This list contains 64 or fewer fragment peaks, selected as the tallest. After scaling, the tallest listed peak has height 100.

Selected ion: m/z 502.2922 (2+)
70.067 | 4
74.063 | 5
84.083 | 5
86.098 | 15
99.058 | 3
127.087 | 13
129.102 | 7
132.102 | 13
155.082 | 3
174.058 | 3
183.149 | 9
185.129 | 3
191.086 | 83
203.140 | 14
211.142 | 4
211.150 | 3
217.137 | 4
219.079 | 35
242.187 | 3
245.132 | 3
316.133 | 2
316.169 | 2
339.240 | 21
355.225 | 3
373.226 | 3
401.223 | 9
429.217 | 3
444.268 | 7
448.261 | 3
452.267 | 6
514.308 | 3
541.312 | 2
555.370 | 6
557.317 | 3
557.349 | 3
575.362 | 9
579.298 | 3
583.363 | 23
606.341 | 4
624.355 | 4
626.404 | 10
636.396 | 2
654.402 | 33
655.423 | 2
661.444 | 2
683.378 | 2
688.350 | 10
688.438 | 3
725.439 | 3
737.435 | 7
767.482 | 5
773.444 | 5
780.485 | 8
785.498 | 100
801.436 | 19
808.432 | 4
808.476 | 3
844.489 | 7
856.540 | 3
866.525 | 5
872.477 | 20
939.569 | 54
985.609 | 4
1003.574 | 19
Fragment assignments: 132.102 y1; 203.140 y2; 575.362 y5; 688.438 y6; 785.498 y7; 856.540 y8; 219.079 b2; 316.133 b3; 429.217 b4; 557.317 b5; 688.350 b6; 801.436 b7; 401.223 b7++; 872.477 b8; 185.129 y2-H2O; 155.082 b2-CH4SO; 624.355 b6-CH4SO; 737.435 b7-CH4SO; 808.476 b8-CH4SO; 191.086 a2; 773.444 a7; 1003.574 precursor; 217.137 internal ML-CO; 242.187 internal LK; 245.132 internal ML; 316.169 internal MLA; 339.240 internal PLK; 373.226 internal LKM; 444.268 internal KMLA; 583.363 internal PLKML; 654.402 internal PLKMLA; 70.067 P immonium; 86.098 L/I immonium
Best match: M[Oxidation]APLKMLAL
Estimated probability: 99%
Mods: oxidation on M1; Calculated monoisotopic mass: 1002.5606 Da; Precursor mass error: +9.2 ppm; Cleavages seen: 8 of 8; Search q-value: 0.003; Protein's organism: Homo sapiens; Neutral mass: 1002.570 Da

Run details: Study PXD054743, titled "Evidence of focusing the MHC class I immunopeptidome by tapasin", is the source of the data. Organism of origin: Homo sapiens. The study asks whether the peptide-editing chaperone tapasin focuses the MHC class I peptide repertoire toward high-affinity ligands. MHC class I peptides were eluted from 721.220 cells engineered to express tapasin and one of three closely related allomorphs: HLA-B*44:02 (tapasin dependent), HLA-B*44:05 (tapasin independent) or HLA-B*44:05 W147A (tapasin dependent). The peptides of each line were fractionated into pools and analysed by mass spectrometry. Sample details: strain: LCL 721.220; material: B-lymphoblast cell line; genotype: HLA-B*44:02 with tapasin; extract: MHC class I immunoaffinity purified peptides, acid eluted; fraction: 5. Note that the peptides were measured with no protease digestion. Acquired on TripleTOF 5600.